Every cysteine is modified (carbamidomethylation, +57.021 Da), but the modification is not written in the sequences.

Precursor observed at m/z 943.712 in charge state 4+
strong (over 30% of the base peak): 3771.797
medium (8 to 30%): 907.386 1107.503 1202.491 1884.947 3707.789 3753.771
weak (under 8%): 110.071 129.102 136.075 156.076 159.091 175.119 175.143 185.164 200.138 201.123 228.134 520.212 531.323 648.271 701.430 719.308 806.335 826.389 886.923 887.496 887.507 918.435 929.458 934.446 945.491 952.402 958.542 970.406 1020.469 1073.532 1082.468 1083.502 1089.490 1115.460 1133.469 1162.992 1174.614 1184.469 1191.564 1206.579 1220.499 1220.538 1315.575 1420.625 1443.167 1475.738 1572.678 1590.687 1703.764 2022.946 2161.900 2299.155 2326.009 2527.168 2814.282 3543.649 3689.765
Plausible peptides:
1. NLSQILSDREEIAHNM(+15.99)QSTLDDATDAWGIKVER 90%
Modified residues: oxidation on M16
Formula: C158H255N47O58S
Monoisotopic mass: 3770.8170 Da
Intensity explained: 46%
Bond coverage: 11 of 32
Taxon: Homo sapiens
Observed mass: 3770.819 Da
Peak annotations:
- y1, 175.12
- y4, 531.32
- y6, 701.43
- y7, 887.51
- y8, 958.54
- y10, 1174.61
- y19++, 1083.50
- y31++++, 886.92
- b2, 228.13
- b16++, 934.45
- b21++, 1206.58
- b22, 2527.17
- b25, 2814.28
- b26++, 1443.17
- a2, 200.14
- precursor, 3771.80
- immonium H, 110.07
- immonium W, 159.09

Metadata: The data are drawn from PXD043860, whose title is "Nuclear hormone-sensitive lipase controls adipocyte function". The sample derives from Homo sapiens. Digestion was done with trypsin. Recorded on Q Exactive. Fragment m/z values are singly charged equivalents where a charge could be assigned, and as recorded otherwise.